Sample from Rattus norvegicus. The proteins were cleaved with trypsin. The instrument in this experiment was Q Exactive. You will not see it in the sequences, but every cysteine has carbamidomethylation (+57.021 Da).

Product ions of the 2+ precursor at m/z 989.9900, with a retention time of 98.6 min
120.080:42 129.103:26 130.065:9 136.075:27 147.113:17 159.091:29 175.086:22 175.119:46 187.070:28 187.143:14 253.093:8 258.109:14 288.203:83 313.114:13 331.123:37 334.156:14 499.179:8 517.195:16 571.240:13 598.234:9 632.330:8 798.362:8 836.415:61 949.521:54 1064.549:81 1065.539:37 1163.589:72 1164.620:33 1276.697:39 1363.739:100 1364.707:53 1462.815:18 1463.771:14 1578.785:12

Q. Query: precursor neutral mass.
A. Evaluating 2 × (m/z − 1.00728) gives 1977.965 Da.

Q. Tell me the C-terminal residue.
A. Arginine, written R.

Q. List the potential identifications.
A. GEAGSDVSLVDLGFQTDLR (99%)

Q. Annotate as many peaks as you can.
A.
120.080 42 immonium F
129.103 26 ?
130.065 9 ?
136.075 27 ?
147.113 17 ?
159.091 29 ?
175.086 22 ?
175.119 46 y1
187.070 28 b2
187.143 14 ?
253.093 8 ?
258.109 14 b3
288.203 83 y2
313.114 13 ?
331.123 37 internal AGSD
334.156 14 ?
499.179 8 b6-H2O
517.195 16 b6
571.240 13 ?
598.234 9 ?
632.330 8 y5
798.362 8 b9-H2O
836.415 61 y7
949.521 54 y8
1064.549 81 y9
1065.539 37 ?
1163.589 72 y10
1164.620 33 ?
1276.697 39 y11
1363.739 100 y12
1364.707 53 ?
1462.815 18 y13
1463.771 14 ?
1578.785 12 ?

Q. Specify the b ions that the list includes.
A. b2, b3 and b6.

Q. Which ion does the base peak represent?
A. The identity of the m/z 1363.739 peak is y12: the last 12 residues (SLVDLGFQTDLR), charge 1+.

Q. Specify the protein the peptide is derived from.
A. Choline transporter-like protein 2 (Slc44a2, B4F795), residues 288 to 306.